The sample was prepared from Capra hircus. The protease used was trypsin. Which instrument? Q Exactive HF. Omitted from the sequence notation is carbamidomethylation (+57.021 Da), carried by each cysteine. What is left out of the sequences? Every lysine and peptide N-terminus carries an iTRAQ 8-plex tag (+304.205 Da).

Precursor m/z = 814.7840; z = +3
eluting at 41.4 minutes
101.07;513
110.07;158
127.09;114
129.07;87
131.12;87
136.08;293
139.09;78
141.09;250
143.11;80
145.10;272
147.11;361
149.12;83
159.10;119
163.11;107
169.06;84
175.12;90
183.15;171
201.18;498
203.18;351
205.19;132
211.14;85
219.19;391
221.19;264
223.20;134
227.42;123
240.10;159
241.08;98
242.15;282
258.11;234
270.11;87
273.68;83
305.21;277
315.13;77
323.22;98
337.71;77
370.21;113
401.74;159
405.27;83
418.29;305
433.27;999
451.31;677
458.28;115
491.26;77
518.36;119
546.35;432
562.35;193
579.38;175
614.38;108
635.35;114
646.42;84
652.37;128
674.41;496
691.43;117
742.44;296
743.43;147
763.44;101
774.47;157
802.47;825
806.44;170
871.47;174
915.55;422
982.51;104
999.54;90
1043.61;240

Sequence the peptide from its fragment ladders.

A precursor at m/z 814.7840 with charge 3+ means a neutral mass of 2441.330 Da.

For the y series, read from the C-terminus and start from water plus a proton (19.018):
y1 451.31: +432.29 = K(+304.21)
y2 579.38: +128.07 = Q
y3 742.44: +163.06 = Y
y4 871.47: +129.03 = E
y5 999.54: +128.07 = Q
From the last y ion to the intact peptide (MH+): 1442.80 = a stretch of undetermined residues

The b ladder begins at 1.007 (a proton) and is read from the N-terminus:
b1 433.27: +432.26 = Q with the terminal +304.21
b2 546.35: +113.08 = L/I
b3 674.41: +128.06 = Q
b4 802.47: +128.06 = Q
b5 915.55: +113.08 = L/I
b6 1043.61: +128.06 = Q

Given the precursor mass, the b ion at 1043.61 and the y ion at 999.54 break bonds that are 400.19 apart: a stretch of undetermined residues

Putting the steps together: QLQQLQ[gap 400.19]QEYQK. This is not a full sequence. Any L could be I.

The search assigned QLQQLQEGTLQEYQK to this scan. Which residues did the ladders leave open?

EGTL accounts for the 400.19 gap (calc. 400.196).
The whole peptide comes to 2441.338 Da, against 2441.330 measured.

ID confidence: confident
Annotated peaks: y1 = 451.31 | y2 = 579.38 | y3 = 742.44 | y4 = 871.47 | y5 = 999.54 | b1 = 433.27 | b2 = 546.35 | b3 = 674.41 | b4 = 802.47 | b5 = 915.55 | b6 = 1043.61 | y2-17 = 562.35 | y5-17 = 982.51 | y5-18(2+) = 491.26 | a1 = 405.27 | a2 = 518.36 | a3 = 646.42 | a4 = 774.47 | int QE-18 = 240.10 | int LQ = 242.15 | int QE = 258.11 | int QEG = 315.13 | int LQQ = 370.21 | Q immonium = 101.07 | Y immonium = 136.08